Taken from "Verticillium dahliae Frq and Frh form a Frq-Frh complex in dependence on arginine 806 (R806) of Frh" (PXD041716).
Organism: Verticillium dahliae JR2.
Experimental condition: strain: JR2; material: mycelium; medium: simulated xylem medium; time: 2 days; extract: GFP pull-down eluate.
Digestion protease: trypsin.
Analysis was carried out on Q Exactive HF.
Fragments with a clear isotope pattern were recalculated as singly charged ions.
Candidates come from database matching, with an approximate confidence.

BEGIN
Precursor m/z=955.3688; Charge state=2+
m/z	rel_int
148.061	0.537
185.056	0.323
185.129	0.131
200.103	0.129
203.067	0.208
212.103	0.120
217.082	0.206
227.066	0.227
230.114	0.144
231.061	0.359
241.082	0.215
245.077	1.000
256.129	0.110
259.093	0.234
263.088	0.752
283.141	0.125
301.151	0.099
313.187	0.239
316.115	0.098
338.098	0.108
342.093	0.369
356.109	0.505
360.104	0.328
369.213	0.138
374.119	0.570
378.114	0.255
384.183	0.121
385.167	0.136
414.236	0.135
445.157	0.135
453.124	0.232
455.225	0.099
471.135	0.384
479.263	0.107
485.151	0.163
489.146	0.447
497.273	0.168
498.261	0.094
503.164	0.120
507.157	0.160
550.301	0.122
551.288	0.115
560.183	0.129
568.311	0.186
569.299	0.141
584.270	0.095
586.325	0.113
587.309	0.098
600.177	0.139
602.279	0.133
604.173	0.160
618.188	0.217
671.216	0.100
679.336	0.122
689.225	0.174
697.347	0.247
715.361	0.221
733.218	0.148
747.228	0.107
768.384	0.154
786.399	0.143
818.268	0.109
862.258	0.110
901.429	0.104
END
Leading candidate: IAQTTAEADEEDEEDDE
Assignment confidence: 0.99
Close rivals: none in contention
PTMs: none; Chemical formula: C74H112N18O41; Order not shown by the fragments: I1-A2, T5-A6, E10-E13
Ions assigned:
y_1	148.06
b_2	185.13
int. AQ	200.10
int. DD-CO	203.07
int. QT-H2O	212.10
int. QT	230.11
int. DD	231.06
int. EE-H2O	241.08
y_2-H2O	245.08
int. EE	259.09
y_2	263.09
int. AQT-H2O	283.14
int. AQT	301.15
b_3	313.19
int. EAD	316.12
int. DEE-H2O	356.11
y_3-H2O	360.10
int. DEE	374.12
y_3	378.11
b_4	414.24
int. EADE	445.16
y_4-H2O	489.15
b_5-H2O	497.27
b_5-NH3	498.26
int. EEDE	503.16
y_4	507.16
b_6-H2O	568.31
b_6-NH3	569.30
b_6	586.33
y_5-H2O	618.19
b_7-H2O	697.35
b_7	715.36
y_6-H2O	733.22
b_8-H2O	768.38
b_8	786.40
y_7-H2O	862.26
b_9	901.43